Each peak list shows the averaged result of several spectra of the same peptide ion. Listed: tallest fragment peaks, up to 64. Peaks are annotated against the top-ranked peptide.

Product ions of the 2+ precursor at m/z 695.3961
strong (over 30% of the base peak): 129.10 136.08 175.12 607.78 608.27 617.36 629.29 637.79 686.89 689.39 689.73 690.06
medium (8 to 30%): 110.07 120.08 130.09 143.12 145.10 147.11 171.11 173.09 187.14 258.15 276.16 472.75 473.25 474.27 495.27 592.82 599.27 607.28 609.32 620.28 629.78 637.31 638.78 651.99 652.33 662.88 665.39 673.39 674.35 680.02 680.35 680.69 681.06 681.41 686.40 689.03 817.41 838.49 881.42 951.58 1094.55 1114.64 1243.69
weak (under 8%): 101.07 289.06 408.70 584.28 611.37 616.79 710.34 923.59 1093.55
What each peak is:
101.07 → imm(Q)
129.10 → y1-H2O
130.09 → y1-NH3
136.08 → imm(Y)
147.11 → y1
258.15 → y2-H2O
276.16 → y2
495.27 → b4-NH3
611.37 → b5
686.40 → prec-H2O 2+
686.89 → prec-NH3 2+
838.49 → b7
923.59 → a8
951.58 → b8
1114.64 → b9
1243.69 → b10
Possible peptides: {"NRQIVLNLYEK": "99%"}
Molecular formula: C62H104N18O18 | Share of listed intensity explained: 24% | Cleavages seen: 5 of 10 | Source protein: Uncharacterized protein YheO (yheO, P64624) | Location: 190-200

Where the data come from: The sample analysed here came from Escherichia coli. Fragmented by HCD.